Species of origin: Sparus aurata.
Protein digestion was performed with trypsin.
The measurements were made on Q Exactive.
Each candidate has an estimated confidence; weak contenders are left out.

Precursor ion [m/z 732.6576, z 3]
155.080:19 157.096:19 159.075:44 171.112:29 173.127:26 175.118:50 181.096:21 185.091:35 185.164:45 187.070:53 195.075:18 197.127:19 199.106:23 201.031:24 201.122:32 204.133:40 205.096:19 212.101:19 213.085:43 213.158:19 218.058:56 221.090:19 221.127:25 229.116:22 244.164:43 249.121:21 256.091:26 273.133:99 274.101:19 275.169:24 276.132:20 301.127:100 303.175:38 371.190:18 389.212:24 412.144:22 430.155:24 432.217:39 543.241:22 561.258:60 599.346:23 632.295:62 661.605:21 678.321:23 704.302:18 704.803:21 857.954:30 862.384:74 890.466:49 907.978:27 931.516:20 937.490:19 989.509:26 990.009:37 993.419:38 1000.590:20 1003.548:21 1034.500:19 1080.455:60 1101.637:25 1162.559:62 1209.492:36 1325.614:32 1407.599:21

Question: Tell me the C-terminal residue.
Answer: R, arginine.

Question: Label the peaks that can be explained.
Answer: {"159.075": "a2", "175.118": "y1", "187.070": "b2", "256.091": "b3-H2O", "274.101": "b3", "303.175": "y2", "430.155": "b5-H2O", "432.217": "y3", "543.241": "b6-H2O", "632.295": "y5", "704.302": "y12++", "704.803": "y12++ iso1", "862.384": "y7", "993.419": "y8", "1080.455": "y9", "1209.492": "y10", "1407.599": "y12"}

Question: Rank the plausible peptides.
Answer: {"DASSSILDPTESMETAEEQR": 0.99}